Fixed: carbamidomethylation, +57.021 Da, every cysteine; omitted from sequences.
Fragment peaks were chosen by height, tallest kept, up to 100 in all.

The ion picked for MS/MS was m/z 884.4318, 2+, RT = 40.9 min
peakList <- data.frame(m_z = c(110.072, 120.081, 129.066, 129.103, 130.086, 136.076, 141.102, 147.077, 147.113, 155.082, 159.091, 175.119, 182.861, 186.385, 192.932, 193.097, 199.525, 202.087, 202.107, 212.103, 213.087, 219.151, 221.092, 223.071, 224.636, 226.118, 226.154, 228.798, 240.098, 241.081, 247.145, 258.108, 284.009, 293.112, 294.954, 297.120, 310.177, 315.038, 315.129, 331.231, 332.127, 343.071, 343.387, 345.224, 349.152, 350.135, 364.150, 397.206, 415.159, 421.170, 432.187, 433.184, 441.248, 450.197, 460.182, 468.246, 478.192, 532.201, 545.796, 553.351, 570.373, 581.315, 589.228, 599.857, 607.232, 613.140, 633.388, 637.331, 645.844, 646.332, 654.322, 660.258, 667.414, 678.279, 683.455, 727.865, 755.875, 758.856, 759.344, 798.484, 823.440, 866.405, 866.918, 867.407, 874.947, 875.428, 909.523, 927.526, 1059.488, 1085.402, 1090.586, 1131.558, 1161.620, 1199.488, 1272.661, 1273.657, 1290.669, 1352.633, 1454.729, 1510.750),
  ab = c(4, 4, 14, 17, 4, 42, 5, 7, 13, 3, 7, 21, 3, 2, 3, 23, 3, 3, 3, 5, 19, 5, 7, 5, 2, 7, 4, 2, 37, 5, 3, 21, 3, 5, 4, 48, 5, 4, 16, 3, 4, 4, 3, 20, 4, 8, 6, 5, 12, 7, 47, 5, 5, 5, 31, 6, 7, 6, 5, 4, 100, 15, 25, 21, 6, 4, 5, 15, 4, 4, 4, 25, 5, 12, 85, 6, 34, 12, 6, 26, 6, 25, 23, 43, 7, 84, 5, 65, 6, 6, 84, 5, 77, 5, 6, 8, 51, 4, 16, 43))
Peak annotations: 570.373 = y5, 683.455 = y6, 875.428 = p-H2O++, 1090.586 = y9, 1161.620 = y10, 927.526 = y8, 1290.669 = y11, 297.120 = b3-H2O, 1510.750 = y13, 136.076 = Imm-Y, 240.098 = b2-H2O, 755.875 = y13++, 460.182 = b4-H2O, 798.484 = y7, 589.228 = b5-H2O, 660.258 = b6-H2O, 193.097 = int(GY-CO), 258.108 = b2, 175.119 = y1, 345.224 = y3, 315.129 = b3, 637.331 = y11-NH3++, 581.315 = y10++, 678.279 = b6, 350.135 = int(GYE), 1273.657 = y11-H2O isotope, 421.170 = int(GYEA), 221.092 = int(GY), 478.192 = b4, 364.150 = int(YEA), 607.232 = b5, 1272.661 = y11-H2O, 1085.402 = b9, 293.112 = int(YE), 450.197 = a4, 545.796 = y9++, 909.523 = y8-H2O, 241.081 = b2-NH3, 645.844 = y11++, 553.351 = y5-NH3, 349.152 = int(QGY), 226.154 = int(PK)
Proposed peptide: EQGYEAYEDLPKGIR (99%)
Molecular formula: C78H118N20O27
Explained intensity: 70%
Bonds covered: 11 of 14
Protein match: Arf-GAP with dual PH domain-containing protein 2 (ADAP2, Q9NPF8)
Species: Homo sapiens
Observed mass: 1766.849 Da
Order not shown by the fragments: E1-Q2, P11-K12, G13-I14

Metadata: Species of origin: Homo sapiens. Peptides were generated by digestion with trypsin. The peptide ions were fragmented by HCD.